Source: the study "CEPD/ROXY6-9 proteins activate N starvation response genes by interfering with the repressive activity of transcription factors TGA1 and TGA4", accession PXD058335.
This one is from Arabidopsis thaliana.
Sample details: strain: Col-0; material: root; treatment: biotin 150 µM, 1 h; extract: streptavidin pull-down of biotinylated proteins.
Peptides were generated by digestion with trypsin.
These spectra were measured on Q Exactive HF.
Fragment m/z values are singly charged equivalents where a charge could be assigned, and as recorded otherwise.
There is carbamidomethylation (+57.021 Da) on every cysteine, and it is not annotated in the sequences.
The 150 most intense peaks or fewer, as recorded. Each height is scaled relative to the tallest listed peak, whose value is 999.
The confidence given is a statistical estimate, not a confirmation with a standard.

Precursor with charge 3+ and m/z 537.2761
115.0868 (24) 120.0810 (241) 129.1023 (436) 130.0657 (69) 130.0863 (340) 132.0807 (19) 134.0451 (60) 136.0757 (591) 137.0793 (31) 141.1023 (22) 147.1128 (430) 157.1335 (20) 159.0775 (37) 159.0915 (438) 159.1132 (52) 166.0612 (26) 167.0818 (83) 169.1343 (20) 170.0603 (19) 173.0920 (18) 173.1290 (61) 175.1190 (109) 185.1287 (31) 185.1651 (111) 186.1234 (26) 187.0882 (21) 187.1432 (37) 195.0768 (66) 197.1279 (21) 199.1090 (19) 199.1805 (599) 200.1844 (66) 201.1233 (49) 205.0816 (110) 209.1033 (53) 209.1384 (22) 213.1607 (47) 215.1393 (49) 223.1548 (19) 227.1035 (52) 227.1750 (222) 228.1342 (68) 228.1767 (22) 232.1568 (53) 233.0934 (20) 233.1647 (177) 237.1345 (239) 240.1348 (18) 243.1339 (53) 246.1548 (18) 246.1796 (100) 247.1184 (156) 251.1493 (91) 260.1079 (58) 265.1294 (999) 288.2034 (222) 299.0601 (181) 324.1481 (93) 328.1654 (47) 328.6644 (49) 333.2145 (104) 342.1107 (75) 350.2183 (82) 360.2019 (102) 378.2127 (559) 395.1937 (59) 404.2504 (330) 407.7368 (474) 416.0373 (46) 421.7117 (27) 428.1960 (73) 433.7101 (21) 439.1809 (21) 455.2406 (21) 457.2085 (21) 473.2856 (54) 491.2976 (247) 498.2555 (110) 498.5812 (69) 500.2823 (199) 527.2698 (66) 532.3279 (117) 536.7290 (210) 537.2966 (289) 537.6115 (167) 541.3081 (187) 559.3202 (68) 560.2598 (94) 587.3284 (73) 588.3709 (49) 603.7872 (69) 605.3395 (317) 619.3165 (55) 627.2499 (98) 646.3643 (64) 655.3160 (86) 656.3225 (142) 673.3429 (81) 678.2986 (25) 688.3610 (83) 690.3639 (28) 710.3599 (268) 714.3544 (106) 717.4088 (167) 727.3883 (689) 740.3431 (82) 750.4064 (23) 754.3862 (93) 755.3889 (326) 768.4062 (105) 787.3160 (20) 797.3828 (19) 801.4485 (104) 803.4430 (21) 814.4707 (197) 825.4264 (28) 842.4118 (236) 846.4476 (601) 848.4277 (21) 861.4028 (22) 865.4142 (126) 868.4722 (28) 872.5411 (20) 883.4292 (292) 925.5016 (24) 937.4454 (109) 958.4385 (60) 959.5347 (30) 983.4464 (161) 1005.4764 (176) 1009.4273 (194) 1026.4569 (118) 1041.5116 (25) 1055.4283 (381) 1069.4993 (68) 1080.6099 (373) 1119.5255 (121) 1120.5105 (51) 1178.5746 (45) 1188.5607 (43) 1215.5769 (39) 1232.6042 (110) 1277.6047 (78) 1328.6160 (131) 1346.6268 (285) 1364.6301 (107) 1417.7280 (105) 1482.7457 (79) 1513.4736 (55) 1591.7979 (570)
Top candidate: (+27.99)-VHLINYDWHASVK (leaning, 80%)
Observed mass: 1608.806 Da
Peak assignments:
ion	m/z
y1	147.11
y2	246.18
y3	333.21
y4	404.25
y5	541.31
y6	727.39
y7	842.41
y7²⁺	421.71
y8	1005.48
y9	1119.53
y9²⁺	560.26
y10	1232.60
y11²⁺	673.34
y12	1482.75
b2	265.13
b3	378.21
b4	491.30
b4²⁺	246.15
b5	605.34
b6	768.41
b7	883.43
b8	1069.50
b9²⁺	603.79
b10	1277.60
b11	1364.63
y1-H2O	129.10
y1-NH3	130.09
y6-NH3	710.36
y10-NH3	1215.58
b2-H2O	247.12
b3-H2O	360.20
b4-H2O	473.29
b5-H2O	587.33
b7-H2O	865.41
b7-NH3²⁺	433.71
b9-H2O	1188.56
b11-H2O	1346.63
a2	237.13
a3	350.22
a8	1041.51
internal AS	159.08
internal LI-CO	199.18
internal HA	209.10
internal HL-CO	223.15
internal LI	227.18
internal IN	228.13
internal HL	251.15
immonium Y	136.08
immonium W	159.09
immonium Y iso1	137.08
internal LI-CO iso1	200.18
internal LI iso1	228.18